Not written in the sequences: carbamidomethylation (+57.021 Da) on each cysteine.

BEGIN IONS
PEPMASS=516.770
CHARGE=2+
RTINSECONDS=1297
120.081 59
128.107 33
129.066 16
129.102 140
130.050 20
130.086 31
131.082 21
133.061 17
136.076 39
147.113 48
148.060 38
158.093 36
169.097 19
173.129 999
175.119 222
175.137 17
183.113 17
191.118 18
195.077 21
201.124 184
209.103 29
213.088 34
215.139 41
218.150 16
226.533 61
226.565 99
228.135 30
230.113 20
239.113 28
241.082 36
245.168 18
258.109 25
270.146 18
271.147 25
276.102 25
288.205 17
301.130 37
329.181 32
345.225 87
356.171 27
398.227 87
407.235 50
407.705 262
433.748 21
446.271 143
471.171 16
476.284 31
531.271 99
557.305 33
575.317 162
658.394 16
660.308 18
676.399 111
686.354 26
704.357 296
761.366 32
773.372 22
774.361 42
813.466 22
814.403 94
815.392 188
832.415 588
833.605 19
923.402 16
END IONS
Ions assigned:
175.12  y1 +R
288.21  y2 +L
345.23  y3 +G
446.27  y4 +T
575.32  y5 +E
704.36  y6 +E
832.42  y7 +Q
201.12  b2 +TV
329.18  b3 +Q
158.09  y1-NH3
557.31  y5-H2O
686.35  y6-H2O
814.40  y7-H2O
815.39  y7-NH3
407.71  y7-H2O 2+
183.11  b2-H2O
173.13  a2
228.14  internal VQ
230.11  internal QE-CO
258.11  internal QE
Candidate peptides:
- TVQEETGLR (0.99)
Elemental formula: C42H73N13O17 | Protein: M42 family peptidase (CBS1_04250, A0ABX5QRI4) | Protein positions: 196-204 | Cleavage: one end was not made by the enzyme

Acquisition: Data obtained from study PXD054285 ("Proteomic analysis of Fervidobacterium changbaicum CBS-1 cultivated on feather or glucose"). Organism: Fervidobacterium changbaicum. Experimental condition: strain: CBS-1; genome: CP026721. The peptides come from proteins digested with trypsin. Measurements were performed with Orbitrap Exploris 480 as the instrument.